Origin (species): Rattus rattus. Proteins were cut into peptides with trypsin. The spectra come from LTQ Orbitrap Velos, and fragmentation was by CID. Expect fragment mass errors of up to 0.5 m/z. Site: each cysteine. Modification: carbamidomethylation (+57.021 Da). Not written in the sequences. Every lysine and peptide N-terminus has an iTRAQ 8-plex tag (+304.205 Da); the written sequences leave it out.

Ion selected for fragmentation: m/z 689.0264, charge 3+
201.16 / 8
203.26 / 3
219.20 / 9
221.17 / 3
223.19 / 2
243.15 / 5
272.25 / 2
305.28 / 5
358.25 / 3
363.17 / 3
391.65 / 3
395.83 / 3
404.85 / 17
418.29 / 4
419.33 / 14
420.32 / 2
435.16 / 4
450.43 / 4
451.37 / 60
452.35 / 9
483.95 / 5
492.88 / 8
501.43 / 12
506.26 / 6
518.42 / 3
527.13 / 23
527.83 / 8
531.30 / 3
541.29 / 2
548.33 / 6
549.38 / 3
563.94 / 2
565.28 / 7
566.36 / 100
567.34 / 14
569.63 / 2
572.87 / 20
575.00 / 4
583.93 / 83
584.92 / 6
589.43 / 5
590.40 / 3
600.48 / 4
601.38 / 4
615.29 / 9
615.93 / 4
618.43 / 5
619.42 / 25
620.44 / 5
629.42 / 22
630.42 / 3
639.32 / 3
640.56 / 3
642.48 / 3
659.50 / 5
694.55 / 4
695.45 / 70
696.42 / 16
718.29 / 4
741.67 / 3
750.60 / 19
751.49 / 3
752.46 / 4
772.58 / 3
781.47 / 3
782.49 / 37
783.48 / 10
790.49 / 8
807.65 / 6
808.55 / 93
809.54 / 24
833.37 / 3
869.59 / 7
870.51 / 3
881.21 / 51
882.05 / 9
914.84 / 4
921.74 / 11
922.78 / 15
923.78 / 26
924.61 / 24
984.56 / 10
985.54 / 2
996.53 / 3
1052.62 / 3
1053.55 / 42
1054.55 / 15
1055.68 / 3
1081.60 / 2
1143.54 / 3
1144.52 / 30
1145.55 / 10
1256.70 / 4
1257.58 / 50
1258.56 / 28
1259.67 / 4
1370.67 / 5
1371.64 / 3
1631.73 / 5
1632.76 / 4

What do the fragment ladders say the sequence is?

The precursor ion at m/z 689.0264 carries charge 3+, so its neutral mass is 2064.057 Da.

y ladder, read from the C-terminal end, beginning with water plus a proton (19.018):
y1 451.37: +432.35 = K(+304.21)
y2 566.36: +114.99 = D
y3 695.45: +129.09 = E
y4 808.55: +113.10 = L/I
y5 921.74: +113.19 = L/I
y6 1081.60: +159.86 = C(+57.02)
The last y ion falls 983.46 short of MH+, which corresponds to an unresolved gap

From the N-terminus, the b series, with one proton (1.007) as its origin:
b1 419.33: +418.32 = N with the terminal +304.21
b2 506.26: +86.93 = S
b3 619.42: +113.16 = L/I
b4 782.49: +163.07 = Y
b5 869.59: +87.10 = S
b6 984.56: +114.97 = D
b7 1144.52: +159.96 = C(+57.02)
b8 1257.58: +113.06 = L/I
b9 1370.67: +113.09 = L/I
The whole peptide (MH+ - H2O) lies 676.38 above the last b ion, matching an unresolved gap

Calculated mass 2064.066 Da; matched peptide NSLYSDCIIEDK. These steps cannot tell L from I.

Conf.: almost certain
Labelled peaks: 566.36 (y2) | 808.55 (y4) | 695.45 (y3) | 451.37 (y1) | 1257.58 (b8) | 782.49 (b4) | 1144.52 (b7) | 1258.56 (b8 M+1) | 619.42 (b3) | 809.54 (y4 M+1) | 629.42 (b8 2+) | 572.87 (b7 2+) | 750.60 (b10 2+) | 404.85 (y4 2+) | 696.42 (y3 M+1) | 419.33 (b1) | 567.34 (y2 M+1) | 921.74 (y5) | 1145.55 (b7 M+1) | 783.48 (b4 M+1) | 984.56 (b6) | 452.35 (y1 M+1) | 492.88 (b6 2+) | 790.49 (y4-H2O) | 869.59 (b5) | 506.26 (b2) | 1370.67 (b9) | 601.38 (b3-H2O) | 642.48 (y8 2+) | 1371.64 (b9 M+1) | 870.51 (b5 M+1) | 541.29 (y6 2+) | 420.32 (b1 M+1) | 1081.60 (y6) | 985.54 (b6 M+1)